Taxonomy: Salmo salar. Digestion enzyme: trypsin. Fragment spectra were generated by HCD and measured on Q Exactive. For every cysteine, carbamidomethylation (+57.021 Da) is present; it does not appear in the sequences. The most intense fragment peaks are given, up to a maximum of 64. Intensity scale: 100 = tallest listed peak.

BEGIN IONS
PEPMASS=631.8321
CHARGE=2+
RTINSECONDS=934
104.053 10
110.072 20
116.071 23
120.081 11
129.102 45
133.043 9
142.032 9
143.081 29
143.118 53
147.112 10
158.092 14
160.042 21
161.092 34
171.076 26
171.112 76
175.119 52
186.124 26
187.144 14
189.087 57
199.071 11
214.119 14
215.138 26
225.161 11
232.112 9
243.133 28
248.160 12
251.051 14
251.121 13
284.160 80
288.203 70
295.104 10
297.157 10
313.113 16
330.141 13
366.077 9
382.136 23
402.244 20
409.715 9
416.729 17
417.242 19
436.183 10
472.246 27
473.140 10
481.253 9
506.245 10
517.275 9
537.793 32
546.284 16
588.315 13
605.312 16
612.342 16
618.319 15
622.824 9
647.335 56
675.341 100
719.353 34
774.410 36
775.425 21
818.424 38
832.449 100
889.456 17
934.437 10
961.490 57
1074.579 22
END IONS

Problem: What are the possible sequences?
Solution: STLEGKTEELR
Assignment confidence: near certain, 99%

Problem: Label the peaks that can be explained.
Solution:
175.119: y_1
288.203: y_2
417.242: y_3
546.284: y_4
647.335: y_5
775.425: y_6
832.449: y_7
416.729: y_7++
961.490: y_8
481.253: y_8++
1074.579: y_9
537.793: y_9++
588.315: y_10++
189.087: b_2
158.092: y_1-NH3
472.246: y_8-H2O++
171.076: b_2-H2O
284.160: b_3-H2O
161.092: a_2
622.824: precursor-H2O++
186.124: GK internal
187.144: TL-CO internal
215.138: TL internal
243.133: LE internal
Apparently also in the isolation window: ESNCVGTDLNR (2+, m/z 632.78): y_3 402.244, y_4 517.275, y_5 618.319, y_6 675.341, y_7 774.410, y_8 934.437